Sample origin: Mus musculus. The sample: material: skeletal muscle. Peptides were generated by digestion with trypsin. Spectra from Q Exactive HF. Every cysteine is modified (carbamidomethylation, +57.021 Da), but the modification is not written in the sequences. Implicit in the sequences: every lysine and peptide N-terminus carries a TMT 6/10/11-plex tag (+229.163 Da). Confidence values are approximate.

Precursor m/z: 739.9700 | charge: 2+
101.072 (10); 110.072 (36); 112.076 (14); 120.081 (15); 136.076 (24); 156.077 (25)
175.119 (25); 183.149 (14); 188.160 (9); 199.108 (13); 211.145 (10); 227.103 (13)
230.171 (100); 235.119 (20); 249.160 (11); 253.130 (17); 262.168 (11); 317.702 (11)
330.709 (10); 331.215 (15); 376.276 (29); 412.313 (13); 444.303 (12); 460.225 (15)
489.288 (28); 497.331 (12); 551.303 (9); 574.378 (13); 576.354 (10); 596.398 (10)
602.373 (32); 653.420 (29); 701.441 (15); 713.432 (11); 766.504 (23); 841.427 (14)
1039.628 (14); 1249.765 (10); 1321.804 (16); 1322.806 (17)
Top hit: PIGVGIPTINLR, 99%
Modifications: only the fixed ones; Error: +4.8 ppm; Intensity explained: 32%; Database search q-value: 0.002; Order not shown by the fragments: P1-I2, P7-L11
Peak identities:
ion	m/z
whole tag	230.171
b5	653.420
y1	175.119
b6	766.504
y10	1039.628
a2	412.313
b3	497.331
y6	713.432
b4	596.398